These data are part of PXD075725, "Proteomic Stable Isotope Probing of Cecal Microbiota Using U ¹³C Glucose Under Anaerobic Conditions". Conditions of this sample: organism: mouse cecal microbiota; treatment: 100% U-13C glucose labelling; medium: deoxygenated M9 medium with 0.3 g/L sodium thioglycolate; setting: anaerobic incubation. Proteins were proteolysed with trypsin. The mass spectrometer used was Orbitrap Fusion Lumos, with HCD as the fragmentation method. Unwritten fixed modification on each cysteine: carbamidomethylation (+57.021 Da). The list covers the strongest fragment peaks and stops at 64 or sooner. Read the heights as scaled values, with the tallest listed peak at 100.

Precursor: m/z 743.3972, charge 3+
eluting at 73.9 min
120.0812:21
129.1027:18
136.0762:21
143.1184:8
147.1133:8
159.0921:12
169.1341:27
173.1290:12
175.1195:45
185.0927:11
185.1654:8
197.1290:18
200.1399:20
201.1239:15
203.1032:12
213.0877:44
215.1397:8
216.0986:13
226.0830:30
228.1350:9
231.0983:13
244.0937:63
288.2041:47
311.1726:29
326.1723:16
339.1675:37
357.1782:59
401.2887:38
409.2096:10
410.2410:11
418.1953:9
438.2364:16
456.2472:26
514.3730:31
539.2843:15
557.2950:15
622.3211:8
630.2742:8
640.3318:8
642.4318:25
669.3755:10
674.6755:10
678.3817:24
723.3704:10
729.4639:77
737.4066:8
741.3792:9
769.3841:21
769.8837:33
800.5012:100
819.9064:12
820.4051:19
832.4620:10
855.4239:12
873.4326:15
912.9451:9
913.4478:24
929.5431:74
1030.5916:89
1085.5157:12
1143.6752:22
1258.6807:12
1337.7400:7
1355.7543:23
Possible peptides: {"ENIVTTTNPDLTEASQILLR": 0.99}
Modifications: none
Calculated monoisotopic mass: 2227.1696 Da
Share of listed intensity explained: 76%
Cleavages seen: 15 of 19
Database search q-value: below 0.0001
What each peak is: 175.1195 -> y1+ | 288.2041 -> y2+ | 401.2887 -> y3+ | 514.3730 -> y4+ | 642.4318 -> y5+ | 729.4639 -> y6+ | 800.5012 -> y7+ | 929.5431 -> y8+ | 1030.5916 -> y9+ | 1143.6752 -> y10+ | 1355.7543 -> y12+ | 678.3817 -> y12++ | 244.0937 -> b2+ | 357.1782 -> b3+ | 456.2472 -> b4+ | 557.2950 -> b5+ | 873.4326 -> b8+ | 1085.5157 -> b10+ | 1337.7400 -> y12-H2O+ | 669.3755 -> y12-H2O++ | 226.0830 -> b2-H2O+ | 339.1675 -> b3-H2O+ | 438.2364 -> b4-H2O+ | 539.2843 -> b5-H2O+ | 640.3318 -> b6-H2O+ | 741.3792 -> b7-H2O+ | 855.4239 -> b8-H2O+ | 216.0986 -> a2+ | 173.1290 -> VT-CO internal | 185.0927 -> PD-CO internal | 197.1290 -> LT-H2O internal | 200.1399 -> NI-CO internal | 201.1239 -> VT internal | 203.1032 -> TT internal | 213.0877 -> PD internal | 215.1397 -> LT internal | 228.1350 -> NI internal | 231.0983 -> TE internal | 326.1723 -> PDL internal | 418.1953 -> TTTN internal